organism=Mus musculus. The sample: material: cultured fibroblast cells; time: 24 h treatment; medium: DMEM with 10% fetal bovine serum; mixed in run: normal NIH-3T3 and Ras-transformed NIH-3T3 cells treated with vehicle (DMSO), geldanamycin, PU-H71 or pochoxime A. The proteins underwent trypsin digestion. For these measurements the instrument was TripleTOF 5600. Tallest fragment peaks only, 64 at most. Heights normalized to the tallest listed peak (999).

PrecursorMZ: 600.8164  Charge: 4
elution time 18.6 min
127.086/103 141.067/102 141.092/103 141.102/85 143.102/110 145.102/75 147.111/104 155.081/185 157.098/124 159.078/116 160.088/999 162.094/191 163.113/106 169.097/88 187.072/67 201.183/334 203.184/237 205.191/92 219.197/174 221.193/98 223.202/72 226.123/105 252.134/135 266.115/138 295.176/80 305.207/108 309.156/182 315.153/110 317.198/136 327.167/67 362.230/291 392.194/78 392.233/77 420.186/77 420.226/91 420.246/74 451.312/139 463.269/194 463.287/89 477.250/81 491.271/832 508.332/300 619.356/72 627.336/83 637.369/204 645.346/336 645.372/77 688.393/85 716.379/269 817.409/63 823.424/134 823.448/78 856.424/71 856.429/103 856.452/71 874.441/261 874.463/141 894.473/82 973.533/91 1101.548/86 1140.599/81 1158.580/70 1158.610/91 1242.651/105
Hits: {"(+304.21)-GEPGATGVQGPPGPAGEEGK(+304.21)": "high"}
Molecular formula: C89[13C]14H166N28[15N]2O35; Theoretical neutral mass: 2399.2542 Da; Share of listed intensity explained: 38%; Backbone bonds with an ion: 11 of 19; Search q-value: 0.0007; Organism: Mus musculus; Measured neutral mass: 2399.236 Da
Annotation:
127.086/103(n/a) 141.067/102(n/a) 141.092/103(n/a) 141.102/85(n/a) 143.102/110(n/a) 145.102/75(n/a) 147.111/104(n/a) 155.081/185(n/a) 157.098/124(n/a) 159.078/116(n/a) 160.088/999(n/a) 162.094/191(n/a) 163.113/106(n/a) 169.097/88(n/a) 187.072/67(n/a) 201.183/334(n/a) 203.184/237(n/a) 205.191/92(n/a) 219.197/174(n/a) 221.193/98(n/a) 223.202/72(n/a) 226.123/105(n/a) 252.134/135(n/a) 266.115/138(n/a) 295.176/80(n/a) 305.207/108(intact tag) 309.156/182(n/a) 315.153/110(n/a) 317.198/136(n/a) 327.167/67(n/a) 362.230/291(b1) 392.194/78(n/a) 392.233/77(n/a) 420.186/77(n/a) 420.226/91(n/a) 420.246/74(n/a) 451.312/139(y1) 463.269/194(a2) 463.287/89(n/a) 477.250/81(n/a) 491.271/832(b2) 508.332/300(y2) 619.356/72(y3-H2O) 627.336/83(b4-H2O) 637.369/204(y3) 645.346/336(b4) 645.372/77(n/a) 688.393/85(n/a) 716.379/269(b5) 817.409/63(n/a) 823.424/134(n/a) 823.448/78(y5) 856.424/71(n/a) 856.429/103(b7-H2O) 856.452/71(n/a) 874.441/261(b7) 874.463/141(n/a) 894.473/82(y6) 973.533/91(n/a) 1101.548/86(n/a) 1140.599/81(b10-H2O) 1158.580/70(n/a) 1158.610/91(b10) 1242.651/105(y10)